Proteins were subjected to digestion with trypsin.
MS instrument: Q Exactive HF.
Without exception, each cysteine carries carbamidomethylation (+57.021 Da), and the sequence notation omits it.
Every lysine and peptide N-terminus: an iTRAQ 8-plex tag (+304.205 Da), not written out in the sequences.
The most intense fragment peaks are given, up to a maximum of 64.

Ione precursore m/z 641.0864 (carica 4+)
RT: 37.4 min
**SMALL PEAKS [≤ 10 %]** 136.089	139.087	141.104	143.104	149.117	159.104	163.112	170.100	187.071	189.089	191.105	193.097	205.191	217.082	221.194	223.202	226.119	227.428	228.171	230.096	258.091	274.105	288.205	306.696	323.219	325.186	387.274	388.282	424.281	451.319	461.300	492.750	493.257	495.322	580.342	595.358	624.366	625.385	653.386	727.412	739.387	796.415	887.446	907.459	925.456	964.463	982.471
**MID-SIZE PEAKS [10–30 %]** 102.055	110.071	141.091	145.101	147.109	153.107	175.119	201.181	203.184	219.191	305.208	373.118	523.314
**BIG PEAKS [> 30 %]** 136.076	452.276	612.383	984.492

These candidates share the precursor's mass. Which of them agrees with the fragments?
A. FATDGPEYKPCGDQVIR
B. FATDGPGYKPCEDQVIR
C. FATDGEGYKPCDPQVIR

Candidate C, FATDGEGYKPCDPQVIR. Match counts for b and y ions: 8 for A, 8 for B and 16 for C.

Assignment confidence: 0.99
Annotation: E immonium 102.06; Y immonium 136.08; y1+ 175.12; GE internal 187.07; TD internal 217.08; PQ internal 226.12; PC-CO internal 230.10; PC internal 258.09; TDG internal 274.11; y2+ 288.21; y5++ 306.70; PQV internal 325.19; PCD internal 373.12; y3+ 387.27; a1+ 424.28; b1+ 452.28; y8++ 492.75; a2+ 495.32; b2+ 523.31; y5-NH3+ 595.36; y5+ 612.38; b3+ 624.37; y6+ 727.41; b4+ 739.39; b5+ 796.42; y7+ 887.45; b6-H2O+ 907.46; b6+ 925.46; b7-H2O+ 964.46; b7+ 982.47; y8+ 984.49